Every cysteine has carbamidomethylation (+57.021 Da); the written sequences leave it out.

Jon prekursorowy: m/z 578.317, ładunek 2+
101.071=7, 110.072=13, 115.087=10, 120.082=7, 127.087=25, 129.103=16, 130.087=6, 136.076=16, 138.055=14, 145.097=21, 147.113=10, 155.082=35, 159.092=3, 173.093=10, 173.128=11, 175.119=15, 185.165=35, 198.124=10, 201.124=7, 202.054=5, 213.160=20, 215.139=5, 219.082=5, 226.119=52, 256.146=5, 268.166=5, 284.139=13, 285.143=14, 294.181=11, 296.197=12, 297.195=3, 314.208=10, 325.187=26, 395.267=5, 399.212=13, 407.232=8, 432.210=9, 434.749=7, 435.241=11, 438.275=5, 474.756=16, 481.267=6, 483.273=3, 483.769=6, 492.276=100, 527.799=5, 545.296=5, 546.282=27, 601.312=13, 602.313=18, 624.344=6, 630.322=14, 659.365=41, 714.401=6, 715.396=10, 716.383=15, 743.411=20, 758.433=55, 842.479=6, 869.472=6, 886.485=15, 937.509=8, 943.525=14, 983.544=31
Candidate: TAPQVLFSHR
Certainty: very high
Mods: none
Formula: C52H82N16O14
Theoretical neutral mass: 1154.6196 Da
Matched intensity: 59%
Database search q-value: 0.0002
Precursor neutral mass: 1154.619 Da
Cleavage: one end was not made by the enzyme
Stretches of unproven order: S8-H9
Matched peaks:
101.071=7 [imm(Q)], 110.072=13 [imm(H)], 115.087=10 [?], 120.082=7 [imm(F)], 127.087=25 [?], 129.103=16 [?], 130.087=6 [?], 136.076=16 [?], 138.055=14 [?], 145.097=21 [a2], 147.113=10 [?], 155.082=35 [b2-H2O], 159.092=3 [?], 173.093=10 [b2], 173.128=11 [?], 175.119=15 [y1], 185.165=35 [int(VL-CO)], 198.124=10 [int(PQ-CO)], 201.124=7 [?], 202.054=5 [?], 213.160=20 [int(VL)], 215.139=5 [?], 219.082=5 [?], 226.119=52 [int(PQ)], 256.146=5 [?], 268.166=5 [?], 284.139=13 [?], 285.143=14 [?], 294.181=11 [?], 296.197=12 [?], 297.195=3 [?], 314.208=10 [?], 325.187=26 [int(PQV)], 395.267=5 [?], 399.212=13 [y3], 407.232=8 [?], 432.210=9 [?], 434.749=7 [y7-H2O^2+], 435.241=11 [y7-NH3^2+], 438.275=5 [int(PQVL)], 474.756=16 [?], 481.267=6 [?], 483.273=3 [y8-H2O^2+], 483.769=6 [?], 492.276=100 [y8^2+], 527.799=5 [y9^2+], 545.296=5 [?], 546.282=27 [y4], 601.312=13 [?], 602.313=18 [?], 624.344=6 [?], 630.322=14 [?], 659.365=41 [y5], 714.401=6 [?], 715.396=10 [?], 716.383=15 [?], 743.411=20 [?], 758.433=55 [y6], 842.479=6 [?], 869.472=6 [y7-NH3], 886.485=15 [y7], 937.509=8 [?], 943.525=14 [?], 983.544=31 [y8]

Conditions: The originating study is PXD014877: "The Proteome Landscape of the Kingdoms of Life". Sample details: organism: Gallus gallus; fraction: high-pH fraction 7. The proteins had been digested by trypsin. Note that the data were acquired on Q Exactive with HCD fragmentation.